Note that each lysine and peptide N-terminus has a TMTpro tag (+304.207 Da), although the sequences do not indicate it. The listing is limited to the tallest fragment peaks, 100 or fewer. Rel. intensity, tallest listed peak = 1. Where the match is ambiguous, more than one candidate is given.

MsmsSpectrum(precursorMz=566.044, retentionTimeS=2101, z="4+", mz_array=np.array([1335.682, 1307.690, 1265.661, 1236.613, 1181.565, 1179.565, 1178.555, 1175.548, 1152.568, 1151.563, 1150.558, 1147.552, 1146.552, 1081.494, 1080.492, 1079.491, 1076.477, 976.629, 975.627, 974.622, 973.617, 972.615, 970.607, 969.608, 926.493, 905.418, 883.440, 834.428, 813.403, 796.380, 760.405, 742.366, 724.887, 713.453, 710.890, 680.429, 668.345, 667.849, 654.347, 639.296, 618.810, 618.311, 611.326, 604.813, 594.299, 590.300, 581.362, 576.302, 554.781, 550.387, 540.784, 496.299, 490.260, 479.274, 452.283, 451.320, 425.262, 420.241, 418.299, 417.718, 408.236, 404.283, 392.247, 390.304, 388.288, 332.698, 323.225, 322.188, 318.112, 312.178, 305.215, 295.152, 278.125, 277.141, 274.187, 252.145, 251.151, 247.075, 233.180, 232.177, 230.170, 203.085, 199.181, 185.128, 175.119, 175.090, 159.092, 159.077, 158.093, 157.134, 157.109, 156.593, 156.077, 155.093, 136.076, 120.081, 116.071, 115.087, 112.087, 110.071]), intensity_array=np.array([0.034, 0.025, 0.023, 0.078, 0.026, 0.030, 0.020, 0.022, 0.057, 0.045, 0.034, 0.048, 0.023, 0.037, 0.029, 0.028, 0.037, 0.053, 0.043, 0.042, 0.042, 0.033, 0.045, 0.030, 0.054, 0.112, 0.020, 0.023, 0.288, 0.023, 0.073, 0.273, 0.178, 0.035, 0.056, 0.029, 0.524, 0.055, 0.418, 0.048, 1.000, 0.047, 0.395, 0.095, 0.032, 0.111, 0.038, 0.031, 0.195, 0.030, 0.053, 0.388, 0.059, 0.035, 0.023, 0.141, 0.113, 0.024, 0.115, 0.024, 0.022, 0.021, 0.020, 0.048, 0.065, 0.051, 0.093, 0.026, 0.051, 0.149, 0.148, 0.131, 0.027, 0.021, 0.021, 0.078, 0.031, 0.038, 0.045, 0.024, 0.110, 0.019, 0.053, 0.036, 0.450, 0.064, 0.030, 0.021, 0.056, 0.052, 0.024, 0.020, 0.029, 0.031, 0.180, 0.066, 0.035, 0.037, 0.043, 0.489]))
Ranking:
1) SSSREQEAGVLAMDALHR 0.99
Modified residues: only the fixed ones
Theoretical neutral mass: 2260.1555 Da
Matched intensity: 65%
Bond coverage: 14 of 17
Precursor neutral mass: 2260.147 Da
Peak identities: 110.071 = imm H | 112.087 = imm R-NH3 | 156.593 = y2^2+ | 157.109 = y1-H2O | 157.134 = LA-CO internal | 158.093 = y1-NH3 | 175.090 = AM-CO internal | 175.119 = y1 | 185.128 = LA internal | 203.085 = AM internal | 247.075 = MD internal | 251.151 = LH internal | 295.152 = y2-NH3 | 305.215 = intact tag | 312.178 = y2 | 318.112 = AMD internal | 322.188 = ALH internal | 392.247 = b1 | 408.236 = y3-NH3 | 417.718 = b5-NH3^2+ | 425.262 = y3 | 479.274 = b2 | 490.260 = b6^2+ | 496.299 = y4 | 554.781 = b7^2+ | 590.300 = b8^2+ | 594.299 = y5-NH3 | 611.326 = y5 | 618.810 = b9^2+ | 668.345 = b10^2+ | 724.887 = b11^2+ | 742.366 = y6 | 760.405 = b12^2+ | 796.380 = y7-NH3 | 813.403 = y7 | 834.428 = b5-NH3 | 883.440 = b14^2+ | 926.493 = y8 | 1236.613 = b9 | 1307.690 = a10 | 1335.682 = b10

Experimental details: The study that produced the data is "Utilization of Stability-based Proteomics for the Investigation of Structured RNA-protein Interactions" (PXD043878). Material from Homo sapiens was analysed. The protease used was trypsin. The instrument was Orbitrap Exploris 480, and the fragmentation method was HCD.